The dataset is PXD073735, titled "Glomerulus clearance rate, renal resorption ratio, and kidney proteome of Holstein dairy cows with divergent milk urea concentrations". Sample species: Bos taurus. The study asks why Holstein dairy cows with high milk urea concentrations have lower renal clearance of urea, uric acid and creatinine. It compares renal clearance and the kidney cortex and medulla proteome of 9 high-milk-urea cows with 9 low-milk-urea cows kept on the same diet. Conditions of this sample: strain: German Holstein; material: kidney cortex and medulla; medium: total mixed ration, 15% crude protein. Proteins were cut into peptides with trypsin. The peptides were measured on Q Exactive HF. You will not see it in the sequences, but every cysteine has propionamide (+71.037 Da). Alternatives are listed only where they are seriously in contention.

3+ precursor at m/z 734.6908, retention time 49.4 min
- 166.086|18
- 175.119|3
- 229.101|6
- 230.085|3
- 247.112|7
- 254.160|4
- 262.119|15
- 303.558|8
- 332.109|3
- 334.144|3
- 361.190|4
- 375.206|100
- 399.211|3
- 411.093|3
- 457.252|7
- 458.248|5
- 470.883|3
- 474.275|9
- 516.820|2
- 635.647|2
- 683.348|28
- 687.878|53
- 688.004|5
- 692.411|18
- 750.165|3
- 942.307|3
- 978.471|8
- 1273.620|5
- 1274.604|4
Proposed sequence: VM[Oxidation]SYSEDPRPLLDPEPGQR
Confidence: probable, 90%
Modifications: oxidation on M2
Backbone bonds with an ion: 6 of 18
Source protein: Barttin CLCNK type accessory subunit beta (BSND, A0ABI0P5Y7)
Protein positions: 121-139
Taxon: Bos taurus
Order not shown by the fragments: V1-M2, Y4-D7, P8-D13, P14-E15, P16-Q18
Peak identities: 687.878 is y12^2, 683.348 is y6, 692.411 is int PRPLLD, 978.471 is y17^2, 247.112 is b2, 457.252 is y4, 229.101 is b2-18, 332.109 is int SED, 334.144 is b3, 175.119 is y1